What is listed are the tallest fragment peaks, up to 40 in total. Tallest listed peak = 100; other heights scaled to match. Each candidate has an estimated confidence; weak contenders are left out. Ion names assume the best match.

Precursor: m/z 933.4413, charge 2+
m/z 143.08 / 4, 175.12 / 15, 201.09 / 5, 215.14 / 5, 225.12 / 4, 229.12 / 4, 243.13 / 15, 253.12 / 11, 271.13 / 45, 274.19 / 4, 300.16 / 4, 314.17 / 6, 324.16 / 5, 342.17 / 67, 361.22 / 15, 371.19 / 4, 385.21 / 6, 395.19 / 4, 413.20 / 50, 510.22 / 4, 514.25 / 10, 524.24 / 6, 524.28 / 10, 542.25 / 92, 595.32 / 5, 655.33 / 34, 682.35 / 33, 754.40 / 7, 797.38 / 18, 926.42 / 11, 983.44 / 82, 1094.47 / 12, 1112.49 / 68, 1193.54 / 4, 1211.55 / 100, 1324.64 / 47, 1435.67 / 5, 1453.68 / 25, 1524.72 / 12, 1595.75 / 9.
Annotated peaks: 175.12 y1, 274.19 y2, 361.22 y3, 524.28 y4, 595.32 y5, 682.35 y6, 797.38 y7, 926.42 y8, 983.44 y9, 1112.49 y10, 1211.55 y11, 1324.64 y12, 1453.68 y13, 1524.72 y14, 1595.75 y15, 271.13 b2, 342.17 b3, 413.20 b4, 542.25 b5, 655.33 b6, 754.40 b7, 1094.47 y10-H2O, 1193.54 y11-H2O, 1435.67 y13-H2O, 253.12 b2-H2O, 324.16 b3-H2O, 395.19 b4-H2O, 524.24 b5-H2O, 243.13 a2, 314.17 a3, 385.21 a4, 514.25 a5, 143.08 int. AA, 201.09 int. EA, 229.12 int. VE
Rank 1: (+42.01)-VEAAEIVEGEDSAYSVR (0.85); else other (0.15)
Mass error: -0.5 ppm
Explained intensity: 98%
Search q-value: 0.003
From protein: Filamin-C (FLNC, Q14315)
Location: 2261-2277
Measured neutral mass: 1864.868 Da
Residues whose order the peaks leave open: V1-E2

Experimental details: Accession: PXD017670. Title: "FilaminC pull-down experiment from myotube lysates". The study covers Homo sapiens and Mus musculus. The sample: strain: C2 myotubes; material: myotube lysate pull-down eluate (gel band). Digest: trypsin. Which instrument? Q Exactive. Fragment m/z values are singly charged equivalents where a charge could be assigned, and as recorded otherwise.